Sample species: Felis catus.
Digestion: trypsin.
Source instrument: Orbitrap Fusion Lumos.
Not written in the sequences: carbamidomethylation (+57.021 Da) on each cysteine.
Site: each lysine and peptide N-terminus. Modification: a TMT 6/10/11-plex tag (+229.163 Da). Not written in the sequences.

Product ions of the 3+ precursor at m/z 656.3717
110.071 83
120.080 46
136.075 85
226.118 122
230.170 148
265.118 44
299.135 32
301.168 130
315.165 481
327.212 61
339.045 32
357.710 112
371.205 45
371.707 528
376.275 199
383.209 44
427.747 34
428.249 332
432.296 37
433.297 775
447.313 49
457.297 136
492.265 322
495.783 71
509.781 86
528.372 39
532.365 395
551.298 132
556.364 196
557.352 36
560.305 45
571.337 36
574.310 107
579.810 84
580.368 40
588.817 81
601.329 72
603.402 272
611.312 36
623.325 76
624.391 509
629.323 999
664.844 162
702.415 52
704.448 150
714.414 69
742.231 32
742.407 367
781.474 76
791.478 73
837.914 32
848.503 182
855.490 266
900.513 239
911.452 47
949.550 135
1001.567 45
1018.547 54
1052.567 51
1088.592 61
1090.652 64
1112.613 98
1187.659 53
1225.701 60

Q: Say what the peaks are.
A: y1 (376.275), y2 (433.297), y3 (532.365), y4 (603.402), y5 (704.448), y6 (791.478), y7 (848.503), y8 (949.550), y9 (1112.613), y10 (1225.701), b2 (492.265), b3 (629.323), b3++ (315.165), b4 (742.407), b4++ (371.707), b5 (855.490), b5++ (428.249), b6 (1018.547), b6++ (509.781), b7++ (560.305), b8++ (588.817), b3-H2O (611.312), b7-H2O++ (551.298), b8-H2O++ (579.810), b9-H2O++ (623.325), a3 (601.329), a4 (714.414), int YT (265.118), immonium H (110.071), immonium F (120.080), immonium Y (136.075), tag ion (230.170)

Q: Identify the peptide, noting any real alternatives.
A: FDHILYTGSTAVGK [confident]